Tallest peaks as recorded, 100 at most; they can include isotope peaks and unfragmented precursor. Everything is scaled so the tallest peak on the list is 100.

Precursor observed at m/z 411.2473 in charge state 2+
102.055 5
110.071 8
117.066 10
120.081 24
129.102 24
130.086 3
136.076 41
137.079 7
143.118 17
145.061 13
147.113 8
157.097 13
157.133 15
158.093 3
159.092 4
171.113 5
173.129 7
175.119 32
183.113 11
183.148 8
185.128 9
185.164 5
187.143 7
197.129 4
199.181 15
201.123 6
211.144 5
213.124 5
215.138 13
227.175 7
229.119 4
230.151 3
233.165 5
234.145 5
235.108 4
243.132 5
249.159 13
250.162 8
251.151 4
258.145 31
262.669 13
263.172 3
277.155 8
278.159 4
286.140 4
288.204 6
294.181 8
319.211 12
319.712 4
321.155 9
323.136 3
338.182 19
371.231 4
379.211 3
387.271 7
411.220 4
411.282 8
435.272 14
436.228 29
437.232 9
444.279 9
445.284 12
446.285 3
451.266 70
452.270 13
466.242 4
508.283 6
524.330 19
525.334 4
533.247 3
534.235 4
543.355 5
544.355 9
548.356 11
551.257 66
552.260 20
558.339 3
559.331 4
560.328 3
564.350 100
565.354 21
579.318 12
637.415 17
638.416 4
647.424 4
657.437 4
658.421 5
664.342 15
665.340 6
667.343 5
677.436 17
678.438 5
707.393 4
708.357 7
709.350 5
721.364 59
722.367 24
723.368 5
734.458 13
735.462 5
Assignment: SGLLIYR
Probability: 0.99
Formula: C38H64N10O10
Precursor mass error: -0.8 ppm
Explained intensity: 35%
Order not fixed by the main ion series: none
Ion assignments: y1 (175.119), y2 (338.182), y3 (451.266), y4 (564.350), y5 (677.436), y6 (734.458), b2 (145.061), b3 (258.145), b4 (371.231), y1-17 (158.093), y2-17 (321.155), a2 (117.066), a3 (230.151), imm(Y) (136.076), imm(Y) isotope (137.079), y3 isotope (452.270), y4 isotope (565.354), y5 isotope (678.438), y6 isotope (735.462)

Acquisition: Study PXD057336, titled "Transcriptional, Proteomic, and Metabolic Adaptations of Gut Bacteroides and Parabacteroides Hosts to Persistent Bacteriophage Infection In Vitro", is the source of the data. Proteins were subjected to digestion with trypsin. How were the spectra acquired? On Orbitrap Exploris 480, using HCD.